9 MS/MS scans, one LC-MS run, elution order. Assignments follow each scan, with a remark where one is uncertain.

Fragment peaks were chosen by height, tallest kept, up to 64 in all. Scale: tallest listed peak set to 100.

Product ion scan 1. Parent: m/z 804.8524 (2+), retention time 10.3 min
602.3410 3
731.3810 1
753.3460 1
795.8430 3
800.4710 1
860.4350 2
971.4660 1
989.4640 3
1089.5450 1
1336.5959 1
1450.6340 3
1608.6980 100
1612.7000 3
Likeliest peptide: SADC[+57.0215]SVEEEPW[+15.9949]KR [outside chance]; else SADC[+57.0215]SVEEEP[+15.9949]WKR [outside chance]
Too few site-determining ions to place the modification firmly.
Fragment assignments under the best match:
602.3410 3 y4
731.3810 1 y5
753.3460 1 n/a
795.8430 3 precursor-H2O^2
800.4710 1 n/a
860.4350 2 y6
971.4660 1 y7-H2O
989.4640 3 y7
1089.5450 1 n/a
1336.5959 1 n/a
1450.6340 3 y11
1608.6980 100 precursor
1612.7000 3 n/a

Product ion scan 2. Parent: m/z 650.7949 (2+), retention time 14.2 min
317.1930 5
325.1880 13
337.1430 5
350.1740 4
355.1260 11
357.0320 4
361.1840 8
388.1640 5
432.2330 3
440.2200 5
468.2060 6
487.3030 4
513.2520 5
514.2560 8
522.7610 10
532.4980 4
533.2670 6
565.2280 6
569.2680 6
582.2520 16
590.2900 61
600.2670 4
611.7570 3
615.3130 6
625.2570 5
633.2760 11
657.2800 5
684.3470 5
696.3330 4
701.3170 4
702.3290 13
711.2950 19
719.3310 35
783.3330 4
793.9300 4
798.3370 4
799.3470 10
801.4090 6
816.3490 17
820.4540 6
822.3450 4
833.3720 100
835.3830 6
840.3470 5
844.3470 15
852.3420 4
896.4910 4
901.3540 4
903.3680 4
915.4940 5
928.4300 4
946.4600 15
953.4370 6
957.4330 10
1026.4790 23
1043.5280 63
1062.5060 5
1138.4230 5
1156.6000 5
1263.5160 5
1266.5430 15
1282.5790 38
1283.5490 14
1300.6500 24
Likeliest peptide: [+27.9949]-DNPLNEGTDAAR [probable]
Modifications: formylation on the N-terminus
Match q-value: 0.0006
Order taken from the database: D1-P3, T8-D9, A10-R12
Fragment assignments:
317.1930 5 y3
325.1880 13 NPL internal
337.1430 5 n/a
350.1740 4 n/a
355.1260 11 b3
357.0320 4 n/a
361.1840 8 n/a
388.1640 5 n/a
432.2330 3 n/a
440.2200 5 n/a
468.2060 6 b4
487.3030 4 n/a
513.2520 5 y10-H2O^2
514.2560 8 n/a
522.7610 10 n/a
532.4980 4 n/a
533.2670 6 y5
565.2280 6 b5-NH3
569.2680 6 n/a
582.2520 16 b5
590.2900 61 y6
600.2670 4 n/a
611.7570 3 n/a
615.3130 6 n/a
625.2570 5 n/a
633.2760 11 n/a
657.2800 5 n/a
684.3470 5 n/a
696.3330 4 n/a
701.3170 4 y7-H2O
702.3290 13 n/a
711.2950 19 b6
719.3310 35 y7
783.3330 4 n/a
793.9300 4 n/a
798.3370 4 n/a
799.3470 10 n/a
801.4090 6 n/a
816.3490 17 y8-NH3
820.4540 6 n/a
822.3450 4 n/a
833.3720 100 y8
835.3830 6 n/a
840.3470 5 n/a
844.3470 15 n/a
852.3420 4 b8-NH3
896.4910 4 n/a
901.3540 4 n/a
903.3680 4 n/a
915.4940 5 n/a
928.4300 4 n/a
946.4600 15 y9
953.4370 6 n/a
957.4330 10 n/a
1026.4790 23 y10-NH3
1043.5280 63 n/a
1062.5060 5 n/a
1138.4230 5 n/a
1156.6000 5 n/a
1263.5160 5 n/a
1266.5430 15 n/a
1282.5790 38 n/a
1283.5490 14 n/a
1300.6500 24 n/a

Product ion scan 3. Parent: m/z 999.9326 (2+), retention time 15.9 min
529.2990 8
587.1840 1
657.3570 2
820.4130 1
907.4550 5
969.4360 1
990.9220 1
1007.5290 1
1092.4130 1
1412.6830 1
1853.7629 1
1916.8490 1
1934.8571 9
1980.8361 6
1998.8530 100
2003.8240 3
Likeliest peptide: M[+31.9898]MEYGTTM[+15.9949]VSYQPLGDK [outside chance]; else MM[+31.9898]EYGTTM[+15.9949]VSYQPLGDK [outside chance]
Too few site-determining ions to place the modification firmly.
Fragment assignments under the best match:
529.2990 8 y5
587.1840 1 b4
657.3570 2 y6
820.4130 1 y7
907.4550 5 y8
969.4360 1 n/a
990.9220 1 precursor-H2O^2
1007.5290 1 n/a
1092.4130 1 b9
1412.6830 1 y13
1853.7629 1 n/a
1916.8490 1 n/a
1934.8571 9 n/a
1980.8361 6 n/a
1998.8530 100 precursor
2003.8240 3 n/a

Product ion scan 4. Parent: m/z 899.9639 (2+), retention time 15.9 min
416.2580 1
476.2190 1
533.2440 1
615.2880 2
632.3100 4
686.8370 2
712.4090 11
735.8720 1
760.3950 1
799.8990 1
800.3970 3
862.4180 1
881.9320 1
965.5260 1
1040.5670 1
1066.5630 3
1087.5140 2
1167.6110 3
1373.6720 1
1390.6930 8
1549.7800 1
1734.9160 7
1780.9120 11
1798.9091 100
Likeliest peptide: LSQM[+15.9949]GVTTD[-18.0106]GVPAQQLR [favoured]; else LSQM[+15.9949]GVTT[-18.0106]DGVPAQQLR [outside chance]
Too few site-determining ions to place the modification firmly.
Fragment assignments under the best match:
416.2580 1 y3
476.2190 1 b4
533.2440 1 b5
615.2880 2 b6-NH3
632.3100 4 b6
686.8370 2 n/a
712.4090 11 y6
735.8720 1 y14^2
760.3950 1 n/a
799.8990 1 y15^2
800.3970 3 n/a
862.4180 1 n/a
881.9320 1 n/a
965.5260 1 y9
1040.5670 1 n/a
1066.5630 3 y10
1087.5140 2 b11
1167.6110 3 y11
1373.6720 1 n/a
1390.6930 8 n/a
1549.7800 1 n/a
1734.9160 7 n/a
1780.9120 11 n/a
1798.9091 100 precursor

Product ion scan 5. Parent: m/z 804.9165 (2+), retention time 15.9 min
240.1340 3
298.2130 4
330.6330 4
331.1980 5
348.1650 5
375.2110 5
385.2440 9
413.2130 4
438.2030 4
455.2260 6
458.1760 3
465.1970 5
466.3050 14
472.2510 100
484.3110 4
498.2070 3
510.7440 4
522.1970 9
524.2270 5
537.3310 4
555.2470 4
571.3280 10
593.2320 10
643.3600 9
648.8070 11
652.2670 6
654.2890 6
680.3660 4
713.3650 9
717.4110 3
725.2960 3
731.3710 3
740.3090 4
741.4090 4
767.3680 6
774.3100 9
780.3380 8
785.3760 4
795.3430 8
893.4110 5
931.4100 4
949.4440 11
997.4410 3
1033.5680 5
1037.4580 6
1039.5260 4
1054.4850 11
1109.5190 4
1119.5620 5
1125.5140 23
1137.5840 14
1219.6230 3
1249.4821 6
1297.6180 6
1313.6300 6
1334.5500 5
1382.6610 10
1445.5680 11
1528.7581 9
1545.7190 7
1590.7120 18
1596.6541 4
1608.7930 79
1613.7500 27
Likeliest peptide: LIASVAD[-18.0106]DEAAVPNNK [outside chance]; else LIASVADD[-18.0106]EAAVPNNK [outside chance]; else LIASVADDE[-18.0106]AAVPNNK [outside chance]
Too few site-determining ions to place the modification firmly.
Fragment assignments under the best match:
240.1340 3 n/a
298.2130 4 b3
330.6330 4 n/a
331.1980 5 n/a
348.1650 5 n/a
375.2110 5 n/a
385.2440 9 b4
413.2130 4 y8-NH3^2
438.2030 4 n/a
455.2260 6 y4-NH3
458.1760 3 n/a
465.1970 5 n/a
466.3050 14 b5-H2O
472.2510 100 y4
484.3110 4 b5
498.2070 3 n/a
510.7440 4 n/a
522.1970 9 n/a
524.2270 5 n/a
537.3310 4 b6-H2O
555.2470 4 n/a
571.3280 10 y5
593.2320 10 n/a
643.3600 9 n/a
648.8070 11 n/a
652.2670 6 n/a
654.2890 6 n/a
680.3660 4 n/a
713.3650 9 n/a
717.4110 3 n/a
725.2960 3 n/a
731.3710 3 n/a
740.3090 4 n/a
741.4090 4 n/a
767.3680 6 n/a
774.3100 9 n/a
780.3380 8 n/a
785.3760 4 n/a
795.3430 8 n/a
893.4110 5 n/a
931.4100 4 n/a
949.4440 11 n/a
997.4410 3 n/a
1033.5680 5 n/a
1037.4580 6 y10-NH3
1039.5260 4 n/a
1054.4850 11 y10
1109.5190 4 n/a
1119.5620 5 b12-H2O
1125.5140 23 y11
1137.5840 14 b12
1219.6230 3 n/a
1249.4821 6 n/a
1297.6180 6 n/a
1313.6300 6 n/a
1334.5500 5 n/a
1382.6610 10 y14
1445.5680 11 n/a
1528.7581 9 n/a
1545.7190 7 n/a
1590.7120 18 n/a
1596.6541 4 n/a
1608.7930 79 n/a
1613.7500 27 n/a

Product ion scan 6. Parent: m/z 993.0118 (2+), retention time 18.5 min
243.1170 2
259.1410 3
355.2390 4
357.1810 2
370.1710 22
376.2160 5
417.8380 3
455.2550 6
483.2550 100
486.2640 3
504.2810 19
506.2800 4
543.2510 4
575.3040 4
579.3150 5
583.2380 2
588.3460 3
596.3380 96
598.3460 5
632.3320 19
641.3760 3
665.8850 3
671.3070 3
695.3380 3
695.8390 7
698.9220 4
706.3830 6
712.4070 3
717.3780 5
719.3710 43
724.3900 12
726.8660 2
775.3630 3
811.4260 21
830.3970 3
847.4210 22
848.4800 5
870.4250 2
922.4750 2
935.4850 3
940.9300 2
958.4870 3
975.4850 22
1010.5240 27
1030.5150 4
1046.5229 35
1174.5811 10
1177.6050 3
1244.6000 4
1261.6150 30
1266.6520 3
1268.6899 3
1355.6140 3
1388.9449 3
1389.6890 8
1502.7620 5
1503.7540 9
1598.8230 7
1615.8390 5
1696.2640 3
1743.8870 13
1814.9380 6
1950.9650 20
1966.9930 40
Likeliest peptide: [+27.9949]-AAAQLLQSQAQQSGAQQTK [probable]
Modifications: formylation on the N-terminus
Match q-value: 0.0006
Order taken from the database: A1-A2, Q17-K19
Fragment assignments:
243.1170 2 n/a
259.1410 3 n/a
355.2390 4 n/a
357.1810 2 n/a
370.1710 22 b4
376.2160 5 y3
417.8380 3 n/a
455.2550 6 n/a
483.2550 100 b5
486.2640 3 y4-H2O
504.2810 19 y4
506.2800 4 n/a
543.2510 4 n/a
575.3040 4 y5
579.3150 5 b6-NH3
583.2380 2 n/a
588.3460 3 n/a
596.3380 96 b6
598.3460 5 n/a
632.3320 19 y6
641.3760 3 n/a
665.8850 3 n/a
671.3070 3 n/a
695.3380 3 y13^2
695.8390 7 n/a
698.9220 4 n/a
706.3830 6 b7-H2O
712.4070 3 n/a
717.3780 5 n/a
719.3710 43 y7
724.3900 12 b7
726.8660 2 n/a
775.3630 3 n/a
811.4260 21 b8
830.3970 3 y8-NH3
847.4210 22 y8
848.4800 5 n/a
870.4250 2 n/a
922.4750 2 b9-NH3
935.4850 3 n/a
940.9300 2 n/a
958.4870 3 n/a
975.4850 22 y9
1010.5240 27 b10
1030.5150 4 n/a
1046.5229 35 y10
1174.5811 10 y11
1177.6050 3 n/a
1244.6000 4 y12-NH3
1261.6150 30 y12
1266.6520 3 b12
1268.6899 3 n/a
1355.6140 3 n/a
1388.9449 3 n/a
1389.6890 8 y13
1502.7620 5 y14
1503.7540 9 n/a
1598.8230 7 y15-NH3
1615.8390 5 y15
1696.2640 3 n/a
1743.8870 13 y16
1814.9380 6 y17
1950.9650 20 n/a
1966.9930 40 n/a

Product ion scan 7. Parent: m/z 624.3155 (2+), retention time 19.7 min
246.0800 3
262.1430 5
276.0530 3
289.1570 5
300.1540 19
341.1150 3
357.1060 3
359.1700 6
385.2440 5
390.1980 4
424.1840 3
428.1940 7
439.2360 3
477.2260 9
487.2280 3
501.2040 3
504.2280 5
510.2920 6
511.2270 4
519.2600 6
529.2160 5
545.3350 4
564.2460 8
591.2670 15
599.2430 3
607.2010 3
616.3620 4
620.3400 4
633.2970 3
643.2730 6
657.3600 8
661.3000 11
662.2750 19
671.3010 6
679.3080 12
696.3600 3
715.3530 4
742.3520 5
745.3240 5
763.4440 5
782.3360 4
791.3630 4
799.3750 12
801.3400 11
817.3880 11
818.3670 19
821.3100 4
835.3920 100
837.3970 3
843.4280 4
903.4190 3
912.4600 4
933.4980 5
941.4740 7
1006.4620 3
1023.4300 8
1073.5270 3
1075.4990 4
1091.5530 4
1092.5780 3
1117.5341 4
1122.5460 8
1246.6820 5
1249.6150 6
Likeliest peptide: VAEIPFNST[+27.9949]NK [uncertain]; else VAEIPFNSTNK[+27.9949] [outside chance]
Too few site-determining ions to place the modification firmly.
Fragment assignments under the best match:
246.0800 3 n/a
262.1430 5 n/a
276.0530 3 n/a
289.1570 5 n/a
300.1540 19 b3
341.1150 3 n/a
357.1060 3 n/a
359.1700 6 PFN internal
385.2440 5 n/a
390.1980 4 y3
424.1840 3 n/a
428.1940 7 n/a
439.2360 3 n/a
477.2260 9 y4
487.2280 3 n/a
501.2040 3 n/a
504.2280 5 n/a
510.2920 6 b5
511.2270 4 n/a
519.2600 6 n/a
529.2160 5 n/a
545.3350 4 n/a
564.2460 8 n/a
591.2670 15 y5
599.2430 3 n/a
607.2010 3 n/a
616.3620 4 n/a
620.3400 4 n/a
633.2970 3 n/a
643.2730 6 n/a
657.3600 8 b6
661.3000 11 n/a
662.2750 19 n/a
671.3010 6 n/a
679.3080 12 n/a
696.3600 3 n/a
715.3530 4 n/a
742.3520 5 n/a
745.3240 5 n/a
763.4440 5 n/a
782.3360 4 n/a
791.3630 4 n/a
799.3750 12 n/a
801.3400 11 n/a
817.3880 11 y7-H2O
818.3670 19 y7-NH3
821.3100 4 n/a
835.3920 100 y7
837.3970 3 n/a
843.4280 4 n/a
903.4190 3 n/a
912.4600 4 n/a
933.4980 5 n/a
941.4740 7 n/a
1006.4620 3 n/a
1023.4300 8 n/a
1073.5270 3 n/a
1075.4990 4 n/a
1091.5530 4 n/a
1092.5780 3 n/a
1117.5341 4 n/a
1122.5460 8 n/a
1246.6820 5 n/a
1249.6150 6 n/a

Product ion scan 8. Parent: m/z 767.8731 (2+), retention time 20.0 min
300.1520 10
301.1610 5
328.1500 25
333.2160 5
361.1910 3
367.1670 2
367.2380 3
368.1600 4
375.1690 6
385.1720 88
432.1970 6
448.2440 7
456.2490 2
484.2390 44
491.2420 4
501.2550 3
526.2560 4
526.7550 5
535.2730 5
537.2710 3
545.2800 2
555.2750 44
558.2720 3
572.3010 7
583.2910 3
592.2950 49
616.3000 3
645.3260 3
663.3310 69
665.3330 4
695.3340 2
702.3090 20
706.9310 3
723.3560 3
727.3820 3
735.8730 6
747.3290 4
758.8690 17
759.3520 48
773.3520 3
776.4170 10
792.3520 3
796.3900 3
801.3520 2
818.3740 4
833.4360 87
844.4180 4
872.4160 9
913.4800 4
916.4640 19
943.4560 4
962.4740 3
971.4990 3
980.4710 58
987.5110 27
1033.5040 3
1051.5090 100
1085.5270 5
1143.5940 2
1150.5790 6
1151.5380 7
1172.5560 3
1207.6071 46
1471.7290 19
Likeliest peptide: [+27.9949]-ADIGVAM[+15.9949]GIAGSDVSK [probable]
Modifications: formylation on the N-terminus and oxidation on M7
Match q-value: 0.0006
Order taken from the database: A1-I3, V14-K16
Fragment assignments:
300.1520 10 a3
301.1610 5 n/a
328.1500 25 b3
333.2160 5 y3
361.1910 3 n/a
367.1670 2 b4-H2O
367.2380 3 n/a
368.1600 4 n/a
375.1690 6 GVAM[+15.9949] internal
385.1720 88 b4
432.1970 6 n/a
448.2440 7 y4
456.2490 2 a5
484.2390 44 b5
491.2420 4 n/a
501.2550 3 n/a
526.2560 4 y11^2
526.7550 5 n/a
535.2730 5 y5
537.2710 3 b6-H2O
545.2800 2 n/a
555.2750 44 b6
558.2720 3 n/a
572.3010 7 n/a
583.2910 3 n/a
592.2950 49 y6
616.3000 3 n/a
645.3260 3 y7-H2O
663.3310 69 y7
665.3330 4 n/a
695.3340 2 b8-CH4SO
702.3090 20 b7
706.9310 3 n/a
723.3560 3 n/a
727.3820 3 n/a
735.8730 6 precursor-CH4SO^2
747.3290 4 n/a
758.8690 17 precursor-H2O^2
759.3520 48 precursor-NH3^2
773.3520 3 n/a
776.4170 10 y8
792.3520 3 n/a
796.3900 3 n/a
801.3520 2 n/a
818.3740 4 n/a
833.4360 87 y9
844.4180 4 a9
872.4160 9 b9
913.4800 4 n/a
916.4640 19 n/a
943.4560 4 b10
962.4740 3 n/a
971.4990 3 n/a
980.4710 58 y10
987.5110 27 y11-CH4SO
1033.5040 3 y11-H2O
1051.5090 100 y11
1085.5270 5 n/a
1143.5940 2 y13-CH4SO
1150.5790 6 y12
1151.5380 7 n/a
1172.5560 3 n/a
1207.6071 46 y13
1471.7290 19 n/a

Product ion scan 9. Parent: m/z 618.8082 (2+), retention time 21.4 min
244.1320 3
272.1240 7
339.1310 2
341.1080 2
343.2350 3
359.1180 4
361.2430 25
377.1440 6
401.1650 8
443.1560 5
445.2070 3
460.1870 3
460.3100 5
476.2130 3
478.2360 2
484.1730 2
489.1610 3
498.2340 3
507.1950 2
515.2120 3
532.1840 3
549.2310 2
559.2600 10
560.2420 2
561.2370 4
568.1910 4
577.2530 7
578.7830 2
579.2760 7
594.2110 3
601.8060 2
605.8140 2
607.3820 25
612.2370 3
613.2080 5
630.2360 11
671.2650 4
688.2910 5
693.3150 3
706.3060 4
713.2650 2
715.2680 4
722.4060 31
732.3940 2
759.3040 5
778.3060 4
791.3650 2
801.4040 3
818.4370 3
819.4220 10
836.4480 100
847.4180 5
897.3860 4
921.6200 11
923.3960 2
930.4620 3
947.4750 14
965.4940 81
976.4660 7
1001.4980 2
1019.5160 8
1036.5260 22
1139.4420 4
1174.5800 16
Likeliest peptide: [+27.9949]-TAAENDFVTLK [probable]
Modifications: formylation on the N-terminus
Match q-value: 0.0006
Order taken from the database: T1-A2, T9-K11
Fragment assignments:
244.1320 3 a3
272.1240 7 b3
339.1310 2 n/a
341.1080 2 END-H2O internal
343.2350 3 y3-H2O
359.1180 4 END internal
361.2430 25 y3
377.1440 6 NDF internal
401.1650 8 b4
443.1560 5 n/a
445.2070 3 n/a
460.1870 3 n/a
460.3100 5 y4
476.2130 3 NDFV internal
478.2360 2 n/a
484.1730 2 n/a
489.1610 3 n/a
498.2340 3 n/a
507.1950 2 n/a
515.2120 3 b5
532.1840 3 n/a
549.2310 2 n/a
559.2600 10 n/a
560.2420 2 n/a
561.2370 4 n/a
568.1910 4 n/a
577.2530 7 n/a
578.7830 2 n/a
579.2760 7 n/a
594.2110 3 n/a
601.8060 2 n/a
605.8140 2 n/a
607.3820 25 y5
612.2370 3 n/a
613.2080 5 b6-NH3
630.2360 11 b6
671.2650 4 n/a
688.2910 5 n/a
693.3150 3 n/a
706.3060 4 n/a
713.2650 2 n/a
715.2680 4 n/a
722.4060 31 y6
732.3940 2 n/a
759.3040 5 b7-H2O
778.3060 4 n/a
791.3650 2 n/a
801.4040 3 n/a
818.4370 3 y7-H2O
819.4220 10 y7-NH3
836.4480 100 y7
847.4180 5 n/a
897.3860 4 n/a
921.6200 11 n/a
923.3960 2 n/a
930.4620 3 n/a
947.4750 14 y8-H2O
965.4940 81 y8
976.4660 7 n/a
1001.4980 2 n/a
1019.5160 8 y9-NH3
1036.5260 22 y9
1139.4420 4 n/a
1174.5800 16 n/a

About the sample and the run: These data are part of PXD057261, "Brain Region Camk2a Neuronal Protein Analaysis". The biological material was derived from Mus musculus. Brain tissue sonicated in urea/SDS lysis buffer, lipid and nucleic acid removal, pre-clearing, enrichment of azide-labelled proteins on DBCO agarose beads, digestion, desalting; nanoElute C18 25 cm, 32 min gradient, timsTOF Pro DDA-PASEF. Protein digestion was performed with trypsin. Note that the instrument was timsTOF Pro.